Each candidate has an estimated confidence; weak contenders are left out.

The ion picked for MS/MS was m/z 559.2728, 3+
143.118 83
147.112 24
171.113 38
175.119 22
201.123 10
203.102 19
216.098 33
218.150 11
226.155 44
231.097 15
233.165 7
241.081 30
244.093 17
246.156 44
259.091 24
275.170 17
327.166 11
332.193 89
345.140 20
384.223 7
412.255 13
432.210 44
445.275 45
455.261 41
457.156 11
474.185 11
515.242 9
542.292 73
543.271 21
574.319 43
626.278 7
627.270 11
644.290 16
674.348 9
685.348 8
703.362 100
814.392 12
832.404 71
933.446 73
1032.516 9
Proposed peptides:
* AVTNEEVTQ(deam)EELGGAK	very strong
Elemental formula: C69H114N18O30
Calculated mass: 1674.7948 Da
Mass error: +1.0 ppm
Bonds covered: 12 of 15
Source protein: Propionyl-CoA carboxylase beta chain, mitochondrial (pccb-1, Q20676)
Location: 229-244
Organism: Caenorhabditis elegans
Observed mass: 1674.797 Da
What each peak is: 703.362 y(7), 332.193 y(4), 143.118 a(2), 933.446 y(9), 832.404 y(8), 445.275 y(5), 574.319 y(6), 171.113 b(2), 216.098 internal-TN, 241.081 internal-EE-H2O, 147.112 y(1), 259.091 internal-EE, 345.140 internal-TNE, 203.102 internal-TQ(deam)-CO, 275.170 y(3), 244.093 internal-NE, 644.290 b(6), 231.097 internal-TQ(deam), 814.392 y(8)-H2O, 474.185 internal-TNEE, 218.150 y(2), 627.270 b(6)-NH3, 201.123 y(2)-NH3, 1032.516 y(10), 515.242 b(5), 685.348 y(7)-H2O, 626.278 b(6)-H2O

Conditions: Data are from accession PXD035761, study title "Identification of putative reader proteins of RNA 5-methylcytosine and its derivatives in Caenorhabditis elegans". The sample is from Caenorhabditis elegans. Cleavage enzyme: trypsin. The instrument in this experiment was Q Exactive. Charge deconvolution was applied to those fragments whose charge was readable.